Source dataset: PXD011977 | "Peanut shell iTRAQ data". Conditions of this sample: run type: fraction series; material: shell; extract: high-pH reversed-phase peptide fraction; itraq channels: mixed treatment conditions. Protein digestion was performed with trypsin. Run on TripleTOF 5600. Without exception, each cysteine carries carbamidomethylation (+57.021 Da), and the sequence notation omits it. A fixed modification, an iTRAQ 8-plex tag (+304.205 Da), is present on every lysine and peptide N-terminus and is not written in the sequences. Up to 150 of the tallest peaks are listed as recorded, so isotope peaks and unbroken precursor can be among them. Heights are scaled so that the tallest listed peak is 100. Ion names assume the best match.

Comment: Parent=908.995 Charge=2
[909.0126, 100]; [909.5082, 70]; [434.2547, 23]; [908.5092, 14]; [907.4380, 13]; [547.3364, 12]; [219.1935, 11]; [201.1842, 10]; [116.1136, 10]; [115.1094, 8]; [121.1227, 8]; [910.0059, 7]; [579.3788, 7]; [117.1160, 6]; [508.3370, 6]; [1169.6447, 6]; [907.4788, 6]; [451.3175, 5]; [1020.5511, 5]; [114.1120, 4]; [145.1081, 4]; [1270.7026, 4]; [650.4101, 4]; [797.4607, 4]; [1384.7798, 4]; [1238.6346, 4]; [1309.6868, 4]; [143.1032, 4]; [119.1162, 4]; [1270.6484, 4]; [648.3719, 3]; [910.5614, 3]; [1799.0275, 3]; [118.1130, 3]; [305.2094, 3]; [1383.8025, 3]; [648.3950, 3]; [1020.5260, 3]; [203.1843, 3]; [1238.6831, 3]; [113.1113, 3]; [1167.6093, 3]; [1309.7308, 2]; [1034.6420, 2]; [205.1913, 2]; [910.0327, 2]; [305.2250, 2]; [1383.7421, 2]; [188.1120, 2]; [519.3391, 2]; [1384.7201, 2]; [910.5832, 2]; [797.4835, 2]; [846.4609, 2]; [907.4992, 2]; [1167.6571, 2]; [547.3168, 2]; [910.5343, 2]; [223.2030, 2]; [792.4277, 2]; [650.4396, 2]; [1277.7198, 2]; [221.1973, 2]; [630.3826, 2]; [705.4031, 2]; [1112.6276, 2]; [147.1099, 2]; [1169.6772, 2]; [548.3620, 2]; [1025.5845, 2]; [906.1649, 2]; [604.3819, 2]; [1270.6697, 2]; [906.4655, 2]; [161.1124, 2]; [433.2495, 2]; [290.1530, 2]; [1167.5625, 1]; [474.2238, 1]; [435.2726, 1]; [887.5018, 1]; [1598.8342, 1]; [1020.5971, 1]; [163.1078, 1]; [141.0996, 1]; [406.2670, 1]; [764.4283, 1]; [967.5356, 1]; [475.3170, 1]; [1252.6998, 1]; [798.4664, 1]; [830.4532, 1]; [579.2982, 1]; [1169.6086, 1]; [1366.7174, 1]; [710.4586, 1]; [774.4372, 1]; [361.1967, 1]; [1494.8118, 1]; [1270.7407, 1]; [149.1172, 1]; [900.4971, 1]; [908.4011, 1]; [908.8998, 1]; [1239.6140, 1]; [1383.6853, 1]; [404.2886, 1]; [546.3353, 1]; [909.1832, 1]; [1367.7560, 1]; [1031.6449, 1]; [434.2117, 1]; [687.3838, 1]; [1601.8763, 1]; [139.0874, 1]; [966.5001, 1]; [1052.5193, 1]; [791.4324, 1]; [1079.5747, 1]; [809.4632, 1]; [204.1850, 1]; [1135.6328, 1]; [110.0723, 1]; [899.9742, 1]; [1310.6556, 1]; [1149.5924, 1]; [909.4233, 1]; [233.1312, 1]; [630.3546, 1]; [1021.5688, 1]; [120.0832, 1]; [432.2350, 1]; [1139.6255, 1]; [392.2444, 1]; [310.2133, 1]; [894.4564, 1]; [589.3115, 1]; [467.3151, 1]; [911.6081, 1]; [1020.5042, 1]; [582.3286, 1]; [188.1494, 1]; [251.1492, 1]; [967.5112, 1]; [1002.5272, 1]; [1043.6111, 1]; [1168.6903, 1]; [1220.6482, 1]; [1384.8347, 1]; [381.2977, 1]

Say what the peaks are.
909.0126 -> parent++; 909.5082 -> parent++ 13C; 434.2547 -> b1; 547.3364 -> b2; 116.1136 -> reporter; 115.1094 -> reporter; 121.1227 -> reporter; 910.0059 -> parent++ 13C2; 579.3788 -> y3; 117.1160 -> reporter; 508.3370 -> y2; 1169.6447 -> y9; 451.3175 -> y1; 1020.5511 -> b7; 114.1120 -> reporter; 1270.7026 -> y10; 650.4101 -> y4; 1238.6346 -> b9; 1309.6868 -> b10; 119.1162 -> reporter; 118.1130 -> reporter; 305.2094 -> intact tag; 1383.8025 -> y11; 648.3950 -> b3; 113.1113 -> reporter; 1167.6093 -> b8; 519.3391 -> a2; 797.4835 -> y5; 792.4277 -> b5; 630.3826 -> b3-H2O; 705.4031 -> b4; 1112.6276 -> y8; 1025.5845 -> y7; 290.1530 -> internal-FAA; 406.2670 -> a1; 1252.6998 -> y10-H2O; 1366.7174 -> b11; 774.4372 -> b5-H2O; 900.4971 -> parent-NH3++; 687.3838 -> b4-H2O; 1149.5924 -> b8-H2O; 1021.5688 -> b7 13C; 1139.6255 -> a8; 1002.5272 -> b7-H2O; 1220.6482 -> b9-H2O

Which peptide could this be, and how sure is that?
EITGSDIFAAGK
Certainty: 99%